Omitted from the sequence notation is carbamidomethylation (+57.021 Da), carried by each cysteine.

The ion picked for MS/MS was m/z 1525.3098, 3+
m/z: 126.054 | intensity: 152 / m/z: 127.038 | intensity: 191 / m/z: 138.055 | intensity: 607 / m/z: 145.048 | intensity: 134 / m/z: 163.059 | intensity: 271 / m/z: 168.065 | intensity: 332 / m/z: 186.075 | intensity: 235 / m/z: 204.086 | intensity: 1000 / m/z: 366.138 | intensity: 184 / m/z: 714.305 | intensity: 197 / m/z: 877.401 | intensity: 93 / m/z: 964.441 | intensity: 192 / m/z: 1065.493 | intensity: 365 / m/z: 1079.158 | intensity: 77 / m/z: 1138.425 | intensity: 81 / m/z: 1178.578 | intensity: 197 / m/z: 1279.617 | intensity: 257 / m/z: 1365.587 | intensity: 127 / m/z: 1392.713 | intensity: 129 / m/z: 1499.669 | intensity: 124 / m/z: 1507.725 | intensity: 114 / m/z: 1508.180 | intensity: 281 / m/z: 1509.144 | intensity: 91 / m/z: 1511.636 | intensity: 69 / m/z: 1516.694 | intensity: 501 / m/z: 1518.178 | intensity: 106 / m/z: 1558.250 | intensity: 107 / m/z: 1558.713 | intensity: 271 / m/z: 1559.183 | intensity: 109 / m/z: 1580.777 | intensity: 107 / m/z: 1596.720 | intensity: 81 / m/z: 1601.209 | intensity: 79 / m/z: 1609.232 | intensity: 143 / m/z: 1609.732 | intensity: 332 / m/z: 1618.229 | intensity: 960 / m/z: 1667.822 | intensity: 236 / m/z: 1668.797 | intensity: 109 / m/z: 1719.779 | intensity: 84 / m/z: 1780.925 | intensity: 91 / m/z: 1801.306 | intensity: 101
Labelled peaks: 877.401 is y7, 964.441 is y8 +S, 1065.493 is y9 +T, 1178.578 is y10 +L, 1279.617 is y11 +T, 1392.713 is y12 +L, 1580.777 is y14 +ST, 1667.822 is y15 +S, 1780.925 is y16 +L, 714.305 is b7, 1138.425 is b10 +CTY, 1365.587 is b12 +NL, 138.055 is oxonium HexNAc fragment, 168.065 is oxonium HexNAc-2H2O, 186.075 is oxonium HexNAc-H2O, 204.086 is oxonium HexNAc, 366.138 is oxonium HexHexNAc, 1079.158 is Y1+++, 1516.694 is Y0++, 1618.229 is Y1++, 1719.779 is Y2++
Likeliest peptide: TPQNSADCTYN[Glycan:HexNAc2Hex7]LSSTLTLTSTQYNSHK picked at isotope +1, 0.90
Mods: an N-glycan of composition HexNAc2Hex7 on N11; Chemical formula: C184H294N38O94S; Theoretical neutral mass: 4571.9114 Da; Explained intensity: 68%; Bonds covered: 11 of 26

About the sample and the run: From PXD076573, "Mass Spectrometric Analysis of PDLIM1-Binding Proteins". The sample was obtained from Homo sapiens. Cells were lysed in IP buffer with protease inhibitors, immunoprecipitated overnight with antibody or control IgG, and captured on protein A/G magnetic beads. Eluates were separated by SDS-PAGE and analysed by LC-MS/MS on an Orbitrap. Conditions of this sample: strain: HTR8/SVneo; material: cell lysate; extract: immunoprecipitation (protein A/G beads), SDS-PAGE. Protein cleavage by trypsin. Instrument and fragmentation method: LTQ Orbitrap Elite, HCD.